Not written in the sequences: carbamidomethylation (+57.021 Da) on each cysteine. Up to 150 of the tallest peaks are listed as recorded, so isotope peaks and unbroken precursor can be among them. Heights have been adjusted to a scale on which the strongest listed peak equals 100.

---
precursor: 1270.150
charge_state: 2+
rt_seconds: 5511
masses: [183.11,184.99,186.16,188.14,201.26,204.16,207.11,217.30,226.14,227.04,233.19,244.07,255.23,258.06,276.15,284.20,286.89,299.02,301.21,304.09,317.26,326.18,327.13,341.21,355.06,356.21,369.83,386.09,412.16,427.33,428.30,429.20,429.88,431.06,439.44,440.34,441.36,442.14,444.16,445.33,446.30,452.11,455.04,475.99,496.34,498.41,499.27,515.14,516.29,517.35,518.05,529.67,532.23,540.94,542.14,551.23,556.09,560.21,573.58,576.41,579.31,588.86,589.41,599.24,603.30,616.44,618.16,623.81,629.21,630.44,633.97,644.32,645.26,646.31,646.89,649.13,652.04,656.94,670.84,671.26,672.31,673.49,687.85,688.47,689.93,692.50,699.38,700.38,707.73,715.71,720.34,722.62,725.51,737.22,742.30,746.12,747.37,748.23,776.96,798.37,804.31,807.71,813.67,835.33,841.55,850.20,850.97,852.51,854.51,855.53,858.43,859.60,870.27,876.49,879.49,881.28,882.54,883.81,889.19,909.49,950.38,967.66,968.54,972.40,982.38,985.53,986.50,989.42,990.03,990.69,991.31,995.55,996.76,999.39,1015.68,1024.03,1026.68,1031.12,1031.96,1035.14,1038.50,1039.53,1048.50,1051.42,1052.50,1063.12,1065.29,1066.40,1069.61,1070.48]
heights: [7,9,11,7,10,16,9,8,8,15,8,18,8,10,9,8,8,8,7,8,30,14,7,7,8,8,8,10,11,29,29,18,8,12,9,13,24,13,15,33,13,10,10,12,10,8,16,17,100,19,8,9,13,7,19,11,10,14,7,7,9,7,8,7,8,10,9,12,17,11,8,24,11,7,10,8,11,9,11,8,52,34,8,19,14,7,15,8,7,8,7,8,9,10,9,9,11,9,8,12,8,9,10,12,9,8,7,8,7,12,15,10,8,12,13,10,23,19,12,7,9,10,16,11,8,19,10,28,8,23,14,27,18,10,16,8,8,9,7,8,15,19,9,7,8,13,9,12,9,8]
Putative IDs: {"RFPDGVPLLDPIDDMGIQDQGLK": "99%"}
PTMs: none | Elemental formula: C112H179N29O36S | Monoisotopic mass: 2538.2788 Da | Bonds covered: 8 of 22 | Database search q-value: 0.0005 | Measured neutral mass: 2538.285 Da
Identified fragments:
| m/z | ion |
|---|---|
| 317.26 | y3 |
| 445.33 | y4 |
| 688.47 | y6 |
| 858.43 | y8 |
| 516.29 | b4 |
| 672.31 | b6 |
| 882.54 | b8 |
| 995.55 | b9 |
| 427.33 | y4-H2O |
| 499.27 | b4-NH3 |
| 276.15 | a2 |
| 854.51 | a8 |
| 446.30 | y4 13C |
| 517.35 | b4 13C |
| 859.60 | y8 13C |

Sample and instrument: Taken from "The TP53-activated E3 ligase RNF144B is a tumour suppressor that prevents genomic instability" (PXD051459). Taxon: Mus musculus. The study asks which proteins the TP53 target E3 ubiquitin ligase RNF144B controls during suppression of transformation. Oncogene-expressing (E1A and HRas G12V) mouse embryonic fibroblasts carrying a control shRNA against Renilla luciferase or an shRNA against Rnf144b were compared by label-free steady-state proteomics in three biological replicates each. Recorded for this sample: material: oncogene-expressing (E1A, HRas G12V) mouse embryonic fibroblasts; genotype: Rnf144b knockdown (shRNA); medium: DMEM with 10% FBS. Digested with trypsin. The measurements used Orbitrap Eclipse as the mass spectrometer and HCD for fragmentation. Fragment m/z values are accurate only to about 0.5.